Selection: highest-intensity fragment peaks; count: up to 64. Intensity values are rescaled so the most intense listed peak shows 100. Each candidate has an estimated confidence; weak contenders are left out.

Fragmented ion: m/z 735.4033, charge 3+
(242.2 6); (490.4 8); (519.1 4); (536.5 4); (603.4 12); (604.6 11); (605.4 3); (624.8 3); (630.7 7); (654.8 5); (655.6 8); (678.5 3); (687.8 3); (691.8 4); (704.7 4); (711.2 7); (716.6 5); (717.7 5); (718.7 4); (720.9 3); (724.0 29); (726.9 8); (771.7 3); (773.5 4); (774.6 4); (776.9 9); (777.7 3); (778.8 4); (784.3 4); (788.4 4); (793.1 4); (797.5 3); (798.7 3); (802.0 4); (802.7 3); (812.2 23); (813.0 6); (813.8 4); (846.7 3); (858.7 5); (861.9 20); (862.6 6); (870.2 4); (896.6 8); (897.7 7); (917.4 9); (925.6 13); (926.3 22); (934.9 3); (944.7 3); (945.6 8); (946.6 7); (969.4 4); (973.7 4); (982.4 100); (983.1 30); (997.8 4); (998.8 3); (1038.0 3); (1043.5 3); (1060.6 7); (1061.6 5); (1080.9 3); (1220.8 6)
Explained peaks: y13++ = 776.9, y14++ +A = 812.2, y15++ +V = 861.9, y16++ +Q = 925.6, y17++ +L = 982.4, b2 +LQ = 242.2, b7 = 784.3
Peptide: LQLQVAMGDVLPYK[Label:13C(6)15N(2)]QEDIK[Label:13C(6)15N(2)] (confidence 99%)
Theoretical neutral mass: 2203.1893 Da
Error: -0.6 ppm
Order not shown by the fragments: L1-Q2, G8-K19

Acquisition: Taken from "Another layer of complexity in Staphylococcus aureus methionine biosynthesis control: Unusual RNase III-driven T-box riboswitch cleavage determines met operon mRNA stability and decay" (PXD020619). The sample is from Staphylococcus aureus subsp. aureus str. Newman. The protein sample was treated with trypsin for digestion. Dissociation method: CID. Fragment masses are of low resolution, good to about 0.5 m/z.